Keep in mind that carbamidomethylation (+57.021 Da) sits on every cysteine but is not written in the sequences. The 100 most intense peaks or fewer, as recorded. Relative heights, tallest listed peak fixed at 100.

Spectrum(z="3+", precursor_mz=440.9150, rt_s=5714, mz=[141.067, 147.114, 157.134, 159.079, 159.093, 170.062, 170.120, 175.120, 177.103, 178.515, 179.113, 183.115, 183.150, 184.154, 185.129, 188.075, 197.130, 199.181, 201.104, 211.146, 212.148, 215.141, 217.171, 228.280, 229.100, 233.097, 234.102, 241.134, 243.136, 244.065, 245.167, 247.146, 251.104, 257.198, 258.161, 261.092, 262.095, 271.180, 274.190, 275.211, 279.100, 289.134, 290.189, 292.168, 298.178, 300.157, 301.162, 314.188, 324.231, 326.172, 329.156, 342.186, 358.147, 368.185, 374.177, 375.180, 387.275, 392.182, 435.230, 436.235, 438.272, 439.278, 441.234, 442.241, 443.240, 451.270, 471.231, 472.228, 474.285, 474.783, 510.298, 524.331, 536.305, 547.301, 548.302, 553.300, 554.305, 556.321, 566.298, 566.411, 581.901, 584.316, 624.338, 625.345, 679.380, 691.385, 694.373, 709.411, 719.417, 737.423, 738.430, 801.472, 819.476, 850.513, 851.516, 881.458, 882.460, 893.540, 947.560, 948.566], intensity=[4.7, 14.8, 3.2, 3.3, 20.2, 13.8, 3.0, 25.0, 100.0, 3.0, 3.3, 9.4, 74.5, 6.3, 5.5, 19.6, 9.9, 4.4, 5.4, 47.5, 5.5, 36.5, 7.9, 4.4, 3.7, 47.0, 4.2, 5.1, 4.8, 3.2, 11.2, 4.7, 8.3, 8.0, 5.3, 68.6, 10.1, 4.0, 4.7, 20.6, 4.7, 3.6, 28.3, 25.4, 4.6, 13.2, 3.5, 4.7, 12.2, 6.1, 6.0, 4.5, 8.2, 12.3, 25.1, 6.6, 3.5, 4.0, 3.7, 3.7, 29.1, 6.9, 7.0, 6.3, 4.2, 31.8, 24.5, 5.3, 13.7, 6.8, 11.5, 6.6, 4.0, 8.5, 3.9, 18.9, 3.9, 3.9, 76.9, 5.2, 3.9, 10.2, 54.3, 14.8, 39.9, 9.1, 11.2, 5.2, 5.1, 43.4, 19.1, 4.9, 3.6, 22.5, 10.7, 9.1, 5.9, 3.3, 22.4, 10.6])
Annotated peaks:
y1 +K: 147.114
y2 +K: 275.211
y3 +Y: 438.272
y4 +D: 553.300
y5 +A: 624.338
y6 +L: 737.423
y7 +L: 850.513
y8 +P: 947.560
y8^2: 474.285
b2 +ME: 261.092
b3 +I: 374.177
b4 +P: 471.231
b5 +L: 584.316
y2-H2O: 257.198
y6-H2O: 719.417
b5-H2O: 566.298
b6-H2O: 679.380
a2: 233.097
a5: 556.321
int. LA-CO: 157.134
int. IP-CO: 183.150
int. LA: 185.129
int. IP: 211.146
int. EI-CO: 215.141
int. EI: 243.136
int. DY-CO: 251.104
int. DY: 279.100
int. YK: 292.168
int. LAD: 300.157
int. IPL: 324.231
int. PLLAD: 510.298
int. IP-CO M+1: 184.154
int. IP M+1: 212.148
a2 M+1: 234.102
b2 M+1: 262.095
int. LAD M+1: 301.162
b3 M+1: 375.180
y3 M+1: 439.278
y8^2 M+1: 474.783
y4 M+1: 554.305
y5 M+1: 625.345
y6 M+1: 738.430
y7 M+1: 851.516
y8 M+1: 948.566
Proposed sequence: MEIPLLADYKK
Confidence in the match: 99%
Elemental formula: C61H101N13O17S; Calculated monoisotopic mass: 1319.7159 Da; Mass error: +5.5 ppm; Intensity explained: 64%; Bond coverage: 9 of 10; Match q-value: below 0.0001; Protein: thioredoxin-dependent peroxiredoxin (Q1HPQ1); Residues: 127-137; Neutral mass: 1319.723 Da; Order not fixed by the main ion series: M1-E2

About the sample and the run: The sample material stems from Bombyx mori. The sample: material: whole animal; time: egg, freshly laid (white); stage: egg. Digestion enzyme: trypsin. Tandem mass spectra were obtained on Orbitrap Exploris 480 by means of HCD fragmentation.